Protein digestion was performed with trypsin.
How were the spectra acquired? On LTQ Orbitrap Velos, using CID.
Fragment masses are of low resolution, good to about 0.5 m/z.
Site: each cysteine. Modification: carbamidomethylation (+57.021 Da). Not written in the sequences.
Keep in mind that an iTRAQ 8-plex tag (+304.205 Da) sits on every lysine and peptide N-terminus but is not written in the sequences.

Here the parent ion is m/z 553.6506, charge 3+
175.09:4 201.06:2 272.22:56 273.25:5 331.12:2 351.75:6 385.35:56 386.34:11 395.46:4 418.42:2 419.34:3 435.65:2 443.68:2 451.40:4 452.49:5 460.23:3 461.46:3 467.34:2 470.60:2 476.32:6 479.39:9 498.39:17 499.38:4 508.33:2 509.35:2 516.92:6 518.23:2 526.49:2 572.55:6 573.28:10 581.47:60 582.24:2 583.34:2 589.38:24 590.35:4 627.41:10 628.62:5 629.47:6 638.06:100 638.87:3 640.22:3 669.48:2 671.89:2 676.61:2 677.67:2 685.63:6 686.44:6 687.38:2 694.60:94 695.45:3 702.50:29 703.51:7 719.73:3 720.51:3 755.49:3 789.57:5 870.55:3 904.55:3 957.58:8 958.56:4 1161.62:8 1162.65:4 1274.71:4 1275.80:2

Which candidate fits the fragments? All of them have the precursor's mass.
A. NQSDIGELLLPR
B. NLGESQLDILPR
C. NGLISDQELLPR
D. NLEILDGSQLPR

NGLISDQELLPR, candidate C. Tally of matched b and y ions: 7 for A, 8 for B, 18 for C and 8 for D.

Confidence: 99%
Ion assignments: y1 (175.09), y2 (272.22), y3 (385.35), y3 isotope (386.34), b1 (419.34), b2 (476.32), y8^2 (479.39), y4 (498.39), y4 isotope (499.38), b7^2 (516.92), b8^2 (581.47), b3 (589.38), b3 isotope (590.35), y5 (627.41), b9^2 (638.06), b10^2 (694.60), b4 (702.50), b4 isotope (703.51), y6 (755.49), b5 (789.57), y7 (870.55), b6 (904.55), y8 (957.58), y8 isotope (958.56), b8 (1161.62), b8 isotope (1162.65), b9 (1274.71), b9 isotope (1275.80)